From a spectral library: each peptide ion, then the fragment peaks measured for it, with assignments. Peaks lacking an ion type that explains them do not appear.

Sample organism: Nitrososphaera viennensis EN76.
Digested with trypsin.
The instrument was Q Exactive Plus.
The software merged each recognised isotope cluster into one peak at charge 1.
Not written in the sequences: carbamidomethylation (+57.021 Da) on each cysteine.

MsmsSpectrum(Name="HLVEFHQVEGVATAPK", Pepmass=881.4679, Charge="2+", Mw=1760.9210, mzs=[129.103, 147.113, 223.155, 226.155, 244.165, 251.150, 315.202, 332.209, 479.266, 626.332, 715.363, 763.379, 990.513, 1511.796, 1761.919], intensities=[6, 10, 30, 5, 87, 52, 7, 7, 9, 9, 10, 6, 8, 14, 100], label=["y1-H2O", "y1", "a2", "y2-H2O", "y2", "b2", "y3", "b3-H2O", "b4", "b5", "b13-H2O++", "b6", "b8", "y14", "p"])
How sure: confident

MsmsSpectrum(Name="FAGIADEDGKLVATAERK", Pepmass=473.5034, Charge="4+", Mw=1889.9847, mzs=[143.118, 171.113, 186.124, 187.071, 191.118, 219.113, 242.149, 276.134, 503.292, 604.344, 658.860, 675.380, 774.448, 887.534, 1072.646, 1431.745, 1484.765, 1502.784], intensities=[100, 31, 100, 10, 78, 43, 16, 18, 20, 29, 17, 57, 43, 31, 9, 16, 8, 63], label=["GI-CO internal", "GI internal", "GK internal", "AD internal", "a2", "b2", "AGI internal", "b3", "y4", "y5", "y12++", "y6", "y7", "y8", "y10", "y13", "y14-H2O", "y14"])
How sure: confident